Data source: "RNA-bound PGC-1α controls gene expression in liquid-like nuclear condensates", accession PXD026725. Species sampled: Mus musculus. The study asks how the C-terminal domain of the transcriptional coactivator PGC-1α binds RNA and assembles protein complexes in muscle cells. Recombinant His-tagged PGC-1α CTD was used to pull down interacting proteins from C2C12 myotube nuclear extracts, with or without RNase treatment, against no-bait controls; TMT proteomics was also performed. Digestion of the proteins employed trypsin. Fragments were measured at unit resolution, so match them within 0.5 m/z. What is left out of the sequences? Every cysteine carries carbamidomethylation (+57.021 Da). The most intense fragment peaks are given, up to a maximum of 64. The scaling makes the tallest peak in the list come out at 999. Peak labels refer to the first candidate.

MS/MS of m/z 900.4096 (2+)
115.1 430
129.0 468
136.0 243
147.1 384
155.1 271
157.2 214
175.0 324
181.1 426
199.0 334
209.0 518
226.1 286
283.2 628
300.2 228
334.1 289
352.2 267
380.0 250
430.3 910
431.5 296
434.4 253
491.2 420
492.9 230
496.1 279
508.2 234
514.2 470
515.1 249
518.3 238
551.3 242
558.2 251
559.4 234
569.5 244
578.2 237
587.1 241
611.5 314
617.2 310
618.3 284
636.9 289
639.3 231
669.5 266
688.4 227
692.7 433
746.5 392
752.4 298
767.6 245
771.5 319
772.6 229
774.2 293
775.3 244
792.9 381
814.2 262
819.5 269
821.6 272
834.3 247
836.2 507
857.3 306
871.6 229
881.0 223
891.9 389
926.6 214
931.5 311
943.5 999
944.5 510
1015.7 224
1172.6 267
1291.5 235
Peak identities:
m/z 147.1: y1
m/z 430.3: y4
m/z 688.4: y6
m/z 943.5: y9
m/z 1291.5: y12
m/z 836.2: y16^2
m/z 669.5: b6
m/z 857.3: b8
m/z 129.0: y1-18
m/z 209.0: b2-18
m/z 491.2: b5-18
m/z 199.0: a2
m/z 944.5: y9+i
Putative peptide: EPPQGCSTPASEEPSVK - very strong, 99%
Modifications: only the fixed ones; Mass error: +0.2 ppm; Share of listed intensity explained: 29%; Cleavages seen: 7 of 16; Residues whose order the peaks leave open: P2-G5, S7-T8, P9-S11, P14-V16